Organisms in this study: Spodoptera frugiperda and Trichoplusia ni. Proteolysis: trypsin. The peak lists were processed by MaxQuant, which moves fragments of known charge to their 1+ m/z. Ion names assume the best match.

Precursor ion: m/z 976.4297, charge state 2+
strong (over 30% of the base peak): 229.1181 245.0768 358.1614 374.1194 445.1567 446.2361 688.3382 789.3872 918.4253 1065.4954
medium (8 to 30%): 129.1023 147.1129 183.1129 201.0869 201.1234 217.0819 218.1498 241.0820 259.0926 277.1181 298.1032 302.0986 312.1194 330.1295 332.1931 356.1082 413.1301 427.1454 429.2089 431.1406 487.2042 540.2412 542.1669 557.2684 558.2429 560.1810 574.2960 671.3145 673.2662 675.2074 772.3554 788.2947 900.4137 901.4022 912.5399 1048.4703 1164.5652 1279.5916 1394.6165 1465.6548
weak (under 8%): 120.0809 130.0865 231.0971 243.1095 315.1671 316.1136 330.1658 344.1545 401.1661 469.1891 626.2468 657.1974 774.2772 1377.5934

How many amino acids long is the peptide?
17 amino acid residues.

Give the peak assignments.
y1 +K = 147.1129; y2 +A = 218.1498; y3 +N = 332.1931; y4 +N = 446.2361; y5 +Q = 574.2960; y6 +N = 688.3382; y7 +T = 789.3872; y8 +E = 918.4253; y9 +F = 1065.4954; y10 +V = 1164.5652; y11 +D = 1279.5916; y12 +D = 1394.6165; y13 +A = 1465.6548; b2 +ID = 229.1181; b3 +E = 358.1614; b4 +E = 487.2042; b5 +A = 558.2429; b6 +D = 673.2662; b7 +D = 788.2947; y1-H2O = 129.1023; y1-NH3 = 130.0865; y3-NH3 = 315.1671; y4-NH3 = 429.2089; y5-NH3 = 557.2684; y6-NH3 = 671.3145; y7-NH3 = 772.3554; y8-H2O = 900.4137; y8-NH3 = 901.4022; y9-NH3 = 1048.4703; y12-NH3 = 1377.5934; b4-H2O = 469.1891; a2 = 201.1234; a3 = 330.1658; int EA = 201.0869; int DE-CO = 217.0819; int ET = 231.0971; int EE-H2O = 241.0820; int NQ = 243.1095; int DE = 245.0768; int EE = 259.0926; int FE = 277.1181; int EAD-H2O = 298.1032; int ADD = 302.0986; int EEA-H2O = 312.1194; int EAD = 316.1136; int EEA = 330.1295; int TNQ = 344.1545; int DEE-H2O = 356.1082; int DEE = 374.1194; int ADDV = 401.1661; int EADD = 431.1406; int DEEA = 445.1567; imm(F) = 120.0809

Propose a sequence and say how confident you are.
IDEEADDVFETNQNNAK
Confidence: 99%

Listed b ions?
b2, b3, b4, b5, b6 and b7.

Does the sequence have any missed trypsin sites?
The peptide contains none.

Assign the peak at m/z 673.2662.
m/z 673.2662 is b6: the first 6 residues (IDEEAD), charge 1+.